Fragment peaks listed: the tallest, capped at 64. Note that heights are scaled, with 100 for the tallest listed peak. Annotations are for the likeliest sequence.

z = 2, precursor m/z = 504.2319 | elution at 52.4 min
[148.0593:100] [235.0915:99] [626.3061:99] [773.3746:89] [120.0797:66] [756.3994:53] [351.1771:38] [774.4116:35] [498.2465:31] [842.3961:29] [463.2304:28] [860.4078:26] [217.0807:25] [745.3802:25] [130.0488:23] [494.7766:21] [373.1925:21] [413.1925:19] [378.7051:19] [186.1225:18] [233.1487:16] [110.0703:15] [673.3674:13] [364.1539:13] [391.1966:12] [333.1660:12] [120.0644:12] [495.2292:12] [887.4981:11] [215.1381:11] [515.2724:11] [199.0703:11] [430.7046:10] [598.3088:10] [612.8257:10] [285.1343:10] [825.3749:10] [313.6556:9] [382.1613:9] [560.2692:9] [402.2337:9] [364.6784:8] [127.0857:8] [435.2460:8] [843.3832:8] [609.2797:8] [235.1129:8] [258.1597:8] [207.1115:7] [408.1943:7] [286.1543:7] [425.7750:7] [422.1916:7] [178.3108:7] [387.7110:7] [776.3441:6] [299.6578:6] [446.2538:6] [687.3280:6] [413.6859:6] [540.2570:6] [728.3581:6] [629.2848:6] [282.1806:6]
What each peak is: 148.0593 y1, 235.0915 y2, 382.1613 y3, 351.1771 b3, 498.2465 b4, 626.3061 b5, 313.6556 b5^2+, 773.3746 b6, 860.4078 b7, 430.7046 b7^2+, 130.0488 y1-18, 217.0807 y2-18, 364.1539 y3-18, 776.3441 y6-18, 333.1660 b3-18, 609.2797 b5-17, 842.3961 b7-18, 843.3832 b7-17, 422.1916 b7-17^2+, 186.1225 a2, 598.3088 a5, 745.3802 a6, 495.2292 precursor-18^2+, 285.1343 HF internal, 413.1925 HFQ internal, 110.0703 Imm-H, 120.0797 Imm-F
Peptide candidates:
- NVHFQFSE - almost certain
PTMs: none
Molecular formula: C46H62N12O14
Calculated mass: 1006.4508 Da
Share of listed intensity explained: 65%
Backbone bonds with an ion: 5 of 7
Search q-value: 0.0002
Order not shown by the fragments: N1-H3

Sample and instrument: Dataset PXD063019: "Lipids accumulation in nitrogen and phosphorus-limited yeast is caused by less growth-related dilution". Organisms in this study: Yarrowia lipolytica and Rhodotorula toruloides. Sample conditions: strain: IFO0880; material: cells; method: label-free data-dependent acquisition, Orbitrap Fusion Lumos. Protein cleavage by trypsin. The fragments were produced by HCD.